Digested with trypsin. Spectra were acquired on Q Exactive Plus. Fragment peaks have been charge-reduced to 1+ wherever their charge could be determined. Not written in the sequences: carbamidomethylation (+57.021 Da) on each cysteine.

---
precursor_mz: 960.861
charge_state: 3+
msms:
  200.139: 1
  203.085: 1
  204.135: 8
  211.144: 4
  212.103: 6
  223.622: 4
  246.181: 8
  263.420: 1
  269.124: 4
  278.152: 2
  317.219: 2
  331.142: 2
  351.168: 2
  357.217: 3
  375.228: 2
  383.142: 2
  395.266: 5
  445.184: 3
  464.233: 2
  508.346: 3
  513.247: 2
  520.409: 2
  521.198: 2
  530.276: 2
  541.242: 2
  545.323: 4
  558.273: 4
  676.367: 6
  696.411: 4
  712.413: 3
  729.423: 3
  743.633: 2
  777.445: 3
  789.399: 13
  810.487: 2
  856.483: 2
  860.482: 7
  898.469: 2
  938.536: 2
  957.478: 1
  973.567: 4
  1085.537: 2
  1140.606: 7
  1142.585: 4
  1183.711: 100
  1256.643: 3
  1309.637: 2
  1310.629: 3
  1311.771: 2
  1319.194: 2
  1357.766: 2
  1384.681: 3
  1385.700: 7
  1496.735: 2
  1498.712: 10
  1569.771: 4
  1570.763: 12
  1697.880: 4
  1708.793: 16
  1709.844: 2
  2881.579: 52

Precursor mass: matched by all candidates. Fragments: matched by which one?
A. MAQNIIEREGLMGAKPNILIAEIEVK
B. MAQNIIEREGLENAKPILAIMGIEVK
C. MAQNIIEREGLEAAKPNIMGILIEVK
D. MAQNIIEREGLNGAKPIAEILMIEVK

Best fit: B
Matched b and y ions by option: 8 for A, 17 for B, 10 for C and 8 for D.

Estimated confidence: 99%
Labelled peaks: 200.14 int. AK, 203.09 b2, 211.14 int. PI, 246.18 y2, 331.14 b3, 357.22 y3-H2O, 375.23 y3, 395.27 int. PILA, 445.18 b4, 508.35 int. PILAI, 530.28 a5, 541.24 b5-NH3, 545.32 y5, 558.27 b5, 676.37 y6, 860.48 y8, 973.57 y9, 1085.54 b9, 1142.59 b10, 1183.71 y11, 1384.68 b12, 1498.71 b13, 1569.77 b14, 1697.88 b15